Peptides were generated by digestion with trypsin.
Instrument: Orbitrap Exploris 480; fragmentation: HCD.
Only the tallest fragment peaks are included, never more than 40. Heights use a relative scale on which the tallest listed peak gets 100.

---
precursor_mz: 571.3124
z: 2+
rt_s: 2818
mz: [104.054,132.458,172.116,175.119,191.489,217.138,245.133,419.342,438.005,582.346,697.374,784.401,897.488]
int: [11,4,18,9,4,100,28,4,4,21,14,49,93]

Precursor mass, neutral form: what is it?
M = (m/z − 1.00728) × 2 = 1140.610 Da.

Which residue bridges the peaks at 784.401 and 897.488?
A difference of 113.087 is observed; it matches leucine or isoleucine (L/I), residue mass 113.084.

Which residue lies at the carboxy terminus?
It is arginine (R).

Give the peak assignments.
175.12 -> y1+, 582.35 -> y4+, 697.37 -> y5+, 784.40 -> y6+, 897.49 -> y7+, 245.13 -> b2+, 217.14 -> a2+, 104.05 -> Imm-M

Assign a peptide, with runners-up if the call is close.
MILSDFLFR
Probability: 99%

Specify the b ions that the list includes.
b2.

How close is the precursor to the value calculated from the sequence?
Theoretical m/z 571.3074; mass error +8.8 ppm.